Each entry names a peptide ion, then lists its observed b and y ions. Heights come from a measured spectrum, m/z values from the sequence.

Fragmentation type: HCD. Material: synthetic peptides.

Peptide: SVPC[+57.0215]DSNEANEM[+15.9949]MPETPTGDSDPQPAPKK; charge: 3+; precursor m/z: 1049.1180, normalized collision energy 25
187.108 176 b2
372.261 146 y3
383.235 414 y7^2
484.264 124 y9^2
540.350 311 y5
570.288 85 y11^2
669.338 643 y13^2
719.862 362 y14^2
765.462 769 y7
832.910 999 y16^2
898.430 67 y17^2
967.521 115 y9
971.948 148 y18^2
1036.469 72 y19^2
1074.416 76 b10
1093.491 158 y20^2
1129.009 244 y21^2
1139.569 73 y11
1193.531 108 y22^2
1240.617 60 y12
1294.068 113 y24^2
1337.670 537 y13
1351.581 244 y25^2
1431.597 190 y26^2
1438.717 72 y14
1480.123 627 y27^2
1664.813 204 y16

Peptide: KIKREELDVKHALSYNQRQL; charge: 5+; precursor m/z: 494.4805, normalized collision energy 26
132.102 371 y1
260.160 72 y2
272.664 68 y4^2
329.685 45 y5^2
416.262 589 y3
459.605 98 b11^3
483.284 559 b12^3
506.793 573 b8^2
520.979 621 b13^3
544.320 817 y4
549.990 999 b14^3
556.327 58 b9^2
604.344 710 b15^3
620.375 70 b10^2
642.358 358 b16^3
658.363 268 y5

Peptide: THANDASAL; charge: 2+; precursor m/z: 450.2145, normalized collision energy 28
132.102 999 y1
203.139 683 y2
239.114 226 b2
310.151 112 b3
539.221 331 b5
610.258 196 b6
697.290 564 b7
768.327 501 b8

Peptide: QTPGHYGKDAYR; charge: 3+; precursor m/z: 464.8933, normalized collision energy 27
175.119 45 y1
230.114 58 b2
326.674 15 y5^2
338.182 17 y2
355.185 34 y6^2
409.219 88 y3
436.717 103 y7^2
505.246 139 y8^2
524.246 122 y4
533.757 170 y9^2
582.283 999 y10^2
632.807 52 y11^2
652.341 28 y5
709.363 135 y6
872.426 95 y7

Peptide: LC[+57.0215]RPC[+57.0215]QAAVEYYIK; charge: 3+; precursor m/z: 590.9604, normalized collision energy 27
147.113 170 y1
215.615 10 b3^2
260.197 167 y2
274.122 131 b2
344.157 89 b5^2
407.721 119 y6^2
408.186 628 b6^2
423.260 133 y3
430.223 324 b3
443.239 31 y7^2
443.705 999 b7^2
478.758 11 y8^2
479.223 614 b8^2
528.758 91 b9^2
542.787 13 y9^2
586.324 354 y4
593.279 104 b10^2
671.329 119 y11^2
674.810 67 b11^2
687.307 178 b5
715.366 654 y5
749.380 464 y12^2
756.342 36 b12^2
812.884 10 b13^2
814.435 811 y6
829.395 823 y13^2
885.472 789 y7
956.509 453 y8
1056.508 17 b9
1084.567 67 y9
1185.550 24 b10
1348.614 13 b11
1511.677 12 b12

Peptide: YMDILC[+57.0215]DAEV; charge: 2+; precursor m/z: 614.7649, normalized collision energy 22
118.086 554 y1
247.129 688 y2
982.401 999 b8
1111.443 848 b9

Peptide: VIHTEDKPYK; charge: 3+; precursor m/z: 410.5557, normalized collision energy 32
147.113 372 y1
204.118 153 y3^2
213.160 80 b2
268.166 53 y4^2
310.176 377 y2
325.679 76 y5^2
350.219 145 b3
407.229 999 y3
440.724 85 y7^2
451.266 32 b4
509.254 598 y8^2
535.324 209 y4
565.796 63 y9^2
650.351 96 y5
695.336 39 b6
779.393 98 y6
880.441 349 y7

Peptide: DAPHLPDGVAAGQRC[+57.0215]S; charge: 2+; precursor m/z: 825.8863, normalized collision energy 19
421.183 175 b4
422.182 39 y3
534.267 831 b5
607.262 47 y5
615.798 27 y12^2
678.299 43 y6
684.328 49 y13^2
732.854 845 y14^2
746.347 134 b7
749.336 41 y7
768.373 348 y15^2
773.365 81 b15^2
902.437 42 b9
905.426 171 y9
973.474 29 b10
1020.453 25 y10
1044.511 20 b11
1117.505 999 y11
1230.590 100 y12
1367.648 28 y13

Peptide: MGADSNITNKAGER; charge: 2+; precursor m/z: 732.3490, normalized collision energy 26
175.119 201 y1
189.069 153 b2
260.106 68 b3
361.183 262 y3
375.133 292 b4
432.220 343 y4
462.165 58 b5
501.770 42 y9^2
545.286 832 y10^2
560.315 185 y5
576.208 54 b6
602.799 346 y11^2
638.318 347 y12^2
666.829 593 y13^2
674.358 236 y6
689.292 247 b7
775.406 999 y7
888.490 357 y8
904.383 36 b9
1002.533 315 y9
1032.478 49 b10
1089.565 330 y10
1103.515 156 b11
1204.592 130 y11
1289.579 72 b13

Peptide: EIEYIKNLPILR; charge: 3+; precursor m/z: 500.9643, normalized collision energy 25
175.119 21 y1
243.134 38 b2
249.674 310 y4^2
288.203 51 y2
306.216 17 y5^2
363.237 1 y6^2
372.177 9 b3
401.287 118 y3
427.285 97 y7^2
445.735 2 b7^2
483.827 90 y8^2
498.340 999 y4
502.277 1 b8^2
535.240 11 b4
565.358 162 y9^2
611.424 28 y5
629.880 359 y10^2
648.324 16 b5
686.422 17 y11^2
725.467 69 y6
776.419 6 b6
853.562 20 y7
890.462 29 b7
966.646 5 y8
1003.546 9 b8

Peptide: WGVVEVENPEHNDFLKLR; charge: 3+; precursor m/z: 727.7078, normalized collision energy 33
175.119 999 y1
244.108 805 b2
288.203 132 y2
343.176 263 b3
442.245 985 b4
521.793 191 y8^2
634.841 314 y10^2
676.450 140 y5
691.862 188 y11^2
756.384 146 y12^2
805.918 238 y13^2
870.439 299 y14^2
905.520 146 y7
919.973 416 y15^2
998.018 154 y17^2
1268.675 261 y10

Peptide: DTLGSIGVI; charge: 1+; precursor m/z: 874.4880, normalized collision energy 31
132.102 152 y1
217.082 458 b2
231.170 220 y2
288.192 160 y3
330.166 387 b3
387.187 999 b4
401.276 188 y4
474.219 792 b5
587.304 241 b6
644.325 787 b7
743.393 207 b8

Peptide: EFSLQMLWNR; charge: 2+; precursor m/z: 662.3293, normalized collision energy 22
175.119 104 y1
277.118 237 b2
289.162 426 y2
364.150 144 b3
424.216 65 y6^2
475.241 999 y3
477.234 100 b4
480.758 71 y7^2
524.274 132 y8^2
588.325 601 y4
597.808 63 y9^2
605.293 152 b5
719.366 996 y5
736.333 133 b6
847.424 794 y6
849.417 176 b7
960.508 184 y7
1035.497 65 b8
1047.540 517 y8
1149.540 21 b9

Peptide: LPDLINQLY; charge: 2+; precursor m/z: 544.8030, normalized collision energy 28
182.081 999 y1
211.144 37 b2
295.165 165 y2
326.171 45 b3
439.255 169 b4
552.339 137 b5
666.382 187 b6
794.441 919 b7